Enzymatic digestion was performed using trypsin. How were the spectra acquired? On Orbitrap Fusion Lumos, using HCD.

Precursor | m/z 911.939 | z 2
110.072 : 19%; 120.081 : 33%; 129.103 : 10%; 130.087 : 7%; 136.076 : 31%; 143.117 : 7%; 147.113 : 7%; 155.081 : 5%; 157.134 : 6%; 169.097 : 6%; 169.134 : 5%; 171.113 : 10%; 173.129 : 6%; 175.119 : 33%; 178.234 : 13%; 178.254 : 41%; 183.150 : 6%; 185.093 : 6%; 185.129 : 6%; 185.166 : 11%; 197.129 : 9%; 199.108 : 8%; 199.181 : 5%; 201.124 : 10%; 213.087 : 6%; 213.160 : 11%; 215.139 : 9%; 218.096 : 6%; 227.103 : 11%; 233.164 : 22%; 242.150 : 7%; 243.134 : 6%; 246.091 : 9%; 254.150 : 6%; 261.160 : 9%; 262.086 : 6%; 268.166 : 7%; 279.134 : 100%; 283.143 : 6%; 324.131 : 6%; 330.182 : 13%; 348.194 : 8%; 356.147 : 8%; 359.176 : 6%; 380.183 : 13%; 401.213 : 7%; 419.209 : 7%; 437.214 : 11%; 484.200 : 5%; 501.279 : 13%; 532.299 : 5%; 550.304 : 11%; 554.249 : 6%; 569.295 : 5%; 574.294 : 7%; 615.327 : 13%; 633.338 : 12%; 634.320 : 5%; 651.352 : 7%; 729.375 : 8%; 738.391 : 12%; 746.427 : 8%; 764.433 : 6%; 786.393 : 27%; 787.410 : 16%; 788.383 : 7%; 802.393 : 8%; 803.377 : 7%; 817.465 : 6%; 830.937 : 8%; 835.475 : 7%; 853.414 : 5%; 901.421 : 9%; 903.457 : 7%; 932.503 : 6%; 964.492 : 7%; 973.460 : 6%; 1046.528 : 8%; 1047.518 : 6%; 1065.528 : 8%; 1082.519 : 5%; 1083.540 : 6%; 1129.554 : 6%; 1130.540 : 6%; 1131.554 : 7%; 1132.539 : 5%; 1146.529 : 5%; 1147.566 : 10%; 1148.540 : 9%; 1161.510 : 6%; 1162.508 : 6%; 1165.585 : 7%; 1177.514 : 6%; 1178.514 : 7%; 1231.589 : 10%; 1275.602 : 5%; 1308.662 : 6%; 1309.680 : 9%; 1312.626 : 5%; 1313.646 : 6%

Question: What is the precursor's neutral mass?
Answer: 1821.863 Da [(m/z − 1.00728) × 2].

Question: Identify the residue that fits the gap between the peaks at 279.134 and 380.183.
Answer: The observed gap, 101.049, agrees with the residue mass of threonine (T), 101.048.

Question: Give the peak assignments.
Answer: y2 = 279.13, y3 = 380.18, b3 = 324.13, b4 = 437.21, b5 = 550.30, b6 = 651.35, b7 = 764.43, b8 = 835.48, b11 = 1165.59, b4-H2O = 419.21, b6-H2O = 633.34, b7-H2O = 746.43, b8-H2O = 817.47, b10-H2O = 1046.53, b10-NH3 = 1047.52, b11-H2O = 1147.57, b11-NH3 = 1148.54, b11-H2O(2+) = 574.29, H immonium = 110.07, F immonium = 120.08, Y immonium = 136.08

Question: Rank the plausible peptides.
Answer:
1) EHGLITIADNTFMTPY, 99%

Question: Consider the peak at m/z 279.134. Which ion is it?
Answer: m/z 279.134 = y2; the last 2 residues (PY), charge 1+.

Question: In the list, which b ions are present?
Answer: b3, b4, b5, b6, b7, b8 and b11.

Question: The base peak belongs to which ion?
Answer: The ion observed at m/z 279.134 is y2. It represents the last 2 residues (PY), charge 1+.

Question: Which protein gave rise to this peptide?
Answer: cysteine-S-conjugate beta-lyase (Moth_1990, Q2RH03), residues 162 to 177; number of other genes with the same peptide: 1.